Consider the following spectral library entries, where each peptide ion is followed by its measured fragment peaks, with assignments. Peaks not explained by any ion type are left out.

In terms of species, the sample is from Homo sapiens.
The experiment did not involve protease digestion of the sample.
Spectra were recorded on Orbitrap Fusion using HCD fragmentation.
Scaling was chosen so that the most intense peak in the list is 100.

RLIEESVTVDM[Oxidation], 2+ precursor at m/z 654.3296
112.087,3 <imm(R-NH3)>
166.053,42 <y1>
173.128,5 <internal VT-CO>
201.123,5 <internal VT>
217.082,19 <y2-CH4SO>
253.166,4 <b2-NH3>
263.070,19 <y2-H2O>
281.080,100 <y2>
316.150,7 <y3-CH4SO>
362.138,6 <y3-H2O>
380.149,17 <y3>
383.277,5 <b3>
455.754,4 <b8-H2O²⁺>
464.759,4 <b8²⁺>
481.197,24 <y4>
495.293,4 <b4-NH3>
505.289,6 <b9-H2O²⁺>
512.320,10 <b4>
571.808,5 <b10²⁺>
572.306,5 <b10²⁺ 13C>
613.369,6 <a5>
624.338,4 <b5-NH3>
641.362,19 <b5>
645.325,12 <prec-H2O²⁺>
667.299,4 <y6>
700.399,8 <a6>
710.386,6 <b6-H2O>
711.374,5 <b6-NH3>
728.394,20 <b6>
799.466,27 <a7>
827.462,49 <b7>
900.515,14 <a8>
910.499,20 <b8-H2O>
928.510,51 <b8>
999.582,34 <a9>
1009.563,4 <b9-H2O>
1027.577,95 <b9>
1142.604,46 <b10>
Chance of being right: 0.99

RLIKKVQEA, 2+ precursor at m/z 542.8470
84.045,14 <imm(E-H2O)>
84.081,63 <imm(K-NH3)>
86.097,100 <imm(L/I)>
90.055,8 <y1>
101.071,7 <imm(Q)>
112.087,8 <imm(R-NH3)>
201.088,15 <y2-H2O>
253.168,8 <b2-NH3>
329.148,19 <y3-H2O>
347.159,8 <y3>
355.284,15 <a3>
360.769,12 <b6-H2O²⁺>
369.773,6 <b6²⁺>
383.279,17 <b3>
425.291,13 <b7-NH3²⁺>
433.804,19 <b7²⁺>
484.330,6 <internal KKVQ>
489.817,10 <b8-NH3²⁺>
494.351,6 <b4-NH3>
498.326,26 <b8²⁺>
498.827,29 <b8²⁺ 13C>
511.376,32 <b4>
533.847,7 <prec-H2O²⁺>
534.341,22 <prec-NH3²⁺>
639.471,33 <b5>
710.545,17 <a6>
738.540,21 <b6>
866.595,6 <b7>
Chance of being right: 0.99

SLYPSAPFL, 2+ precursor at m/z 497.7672
86.096,100 <imm(L/I)>
120.081,49 <imm(F)>
132.102,58 <y1>
136.076,66 <imm(Y)>
141.102,4 <internal AP-CO>
167.082,11 <internal PS-H2O>
169.097,6 <internal AP>
173.128,61 <a2>
185.092,6 <internal PS>
201.123,36 <b2>
217.134,24 <internal PF-CO>
238.119,17 <internal PSA-H2O>
245.128,16 <internal PF>
256.129,8 <internal PSA>
279.170,18 <y2>
353.182,3 <internal PSAP>
364.187,19 <b3>
376.223,46 <y3>
447.261,6 <y4>
488.757,11 <prec-H2O²⁺>
500.250,6 <internal PSAPF>
601.300,14 <b6-H2O>
619.308,26 <b6>
631.345,42 <y6>
716.360,12 <b7>
776.393,5 <y7-H2O>
794.407,23 <y7>
835.440,4 <a8>
845.416,5 <b8-H2O>
863.429,28 <b8>
Chance of being right: 0.99

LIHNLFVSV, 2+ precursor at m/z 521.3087
86.096,70 <imm(L/I)>
87.055,5 <imm(N)>
110.071,33 <imm(H)>
118.086,46 <y1>
120.081,28 <imm(F)>
187.108,30 <y2-H2O>
199.181,5 <a2>
205.118,100 <y2>
252.109,19 <internal HN>
304.187,6 <y3>
346.224,5 <b3-H2O>
360.713,5 <b6-H2O²⁺>
364.234,15 <b3>
365.193,12 <internal IHN>
462.769,11 <b8²⁺>
478.277,17 <b4>
512.262,5 <internal HNLF>
512.304,5 <prec-H2O²⁺>
512.805,6 <prec-H2O²⁺ 13C>
563.366,4 <a5>
591.361,21 <b5>
710.434,5 <a6>
738.429,29 <b6>
837.497,53 <b7>
906.518,6 <b8-H2O>
907.520,7 <b8-H2O 13C>
924.525,13 <b8>
Chance of being right: 0.99

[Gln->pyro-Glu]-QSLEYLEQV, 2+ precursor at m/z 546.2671
84.044,10 <a1>
86.096,78 <imm(L/I)>
101.071,4 <imm(Q)>
102.055,8 <imm(E)>
118.086,11 <y1>
136.076,100 <imm(Y)>
183.113,6 <internal SL-H2O>
201.123,12 <internal SL>
228.134,8 <y2-H2O>
229.118,21 <y2-NH3>
243.134,13 <internal LE>
246.145,6 <y2>
294.145,7 <b3-H2O>
312.155,9 <b3>
375.187,5 <y3>
406.198,4 <internal LEY>
441.198,22 <b4>
488.272,9 <y4>
534.256,3 <internal YLEQ>
604.262,13 <b5>
651.335,15 <y5>
717.345,7 <b6>
780.377,3 <y6>
846.389,4 <b7>
Chance of being right: 0.99

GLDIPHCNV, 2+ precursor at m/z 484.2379
86.096,63 <imm(L/I)>
110.071,15 <imm(H)>
118.086,3 <y1>
143.118,100 <a2>
171.113,40 <b2>
201.123,10 <internal LD-CO>
207.124,7 <internal PH-CO>
213.081,2 <internal HC-CO>
229.118,4 <internal LD>
235.119,33 <internal PH>
241.075,9 <internal HC>
286.140,25 <b3>
326.171,1 <internal DIP>
338.128,6 <internal PHC>
355.118,2 <internal HCN>
371.229,10 <a4>
399.185,2 <y7²⁺>
399.224,9 <b4>
452.171,4 <internal PHCN>
454.187,2 <y4-H2O>
455.727,1 <y8²⁺>
463.229,3 <internal DIPH>
472.197,10 <y4>
475.232,5 <prec-H2O²⁺>
552.225,4 <y5-NH3>
569.250,76 <y5>
682.334,14 <y6>
779.346,1 <y7-H2O>
780.337,3 <y7-NH3>
797.360,61 <y7>
850.384,2 <b8>
Chance of being right: 0.99